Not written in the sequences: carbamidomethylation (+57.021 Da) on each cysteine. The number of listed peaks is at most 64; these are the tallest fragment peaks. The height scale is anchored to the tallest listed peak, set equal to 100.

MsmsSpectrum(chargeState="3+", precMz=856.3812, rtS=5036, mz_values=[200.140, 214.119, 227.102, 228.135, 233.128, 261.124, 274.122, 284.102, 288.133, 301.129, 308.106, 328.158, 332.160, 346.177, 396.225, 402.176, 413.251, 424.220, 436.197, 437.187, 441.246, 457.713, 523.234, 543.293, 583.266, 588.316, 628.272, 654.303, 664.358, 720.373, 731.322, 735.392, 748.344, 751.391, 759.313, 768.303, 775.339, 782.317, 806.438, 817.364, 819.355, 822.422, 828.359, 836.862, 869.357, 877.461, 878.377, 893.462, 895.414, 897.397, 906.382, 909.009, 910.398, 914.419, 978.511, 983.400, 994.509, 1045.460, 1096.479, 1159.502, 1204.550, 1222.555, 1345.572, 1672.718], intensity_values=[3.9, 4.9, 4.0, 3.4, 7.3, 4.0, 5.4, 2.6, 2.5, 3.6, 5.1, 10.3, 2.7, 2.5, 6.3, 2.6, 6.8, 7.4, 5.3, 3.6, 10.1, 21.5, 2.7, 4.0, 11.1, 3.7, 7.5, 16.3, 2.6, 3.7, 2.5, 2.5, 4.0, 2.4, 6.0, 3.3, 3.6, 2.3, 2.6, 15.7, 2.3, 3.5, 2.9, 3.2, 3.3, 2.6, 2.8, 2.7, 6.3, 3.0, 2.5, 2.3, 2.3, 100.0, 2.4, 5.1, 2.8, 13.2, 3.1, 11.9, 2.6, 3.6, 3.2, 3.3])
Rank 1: GGVNIFCFPETWNMPYAFCTR [0.99]
PTMs: only the fixed ones | Monoisotopic mass: 2566.1232 Da | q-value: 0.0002 | Source protein: Beta-ureidopropionase (PSYICH_LOCUS4799, A0A9P0G6J3) | Species: Psylliodes chrysocephalus | Order not shown by the fragments: G1-V3, P9-T11, C19-R21
Matched peaks: 914.419 y7, 457.713 y7^2+, 654.303 y5, 817.364 y6, 1045.460 y8, 1159.502 y9, 583.266 y4, 328.158 b4, 441.246 b5, 628.272 int PETWN, 424.220 b5-17, 233.128 int PY-28, 413.251 a5, 895.414 b8, 759.313 int PETWNM, 436.197 y3, 308.106 int FC, 214.119 b3, 748.344 b7, 261.124 int PY, 227.102 int PE, 200.140 int NI-28, 588.316 b6, 1222.555 b11, 301.129 int WN, 228.135 int NI, 1672.718 y13, 1345.572 y10, 836.862 y13^2+, 897.397 y7-17, 828.359 y13-17^2+, 332.160 int PYA, 523.234 y8^2+, 1204.550 b11-18, 402.176 int TWN, 731.322 b7-17, 288.133 int TW, 910.398 y14^2+

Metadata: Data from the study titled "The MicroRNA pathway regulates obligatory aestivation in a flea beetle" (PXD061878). Sample species: Psylliodes chrysocephalus. The sample: material: whole body, adult females (pool of 4). Proteins were digested with trypsin. The instrument in this experiment was Q Exactive; ions were fragmented by HCD.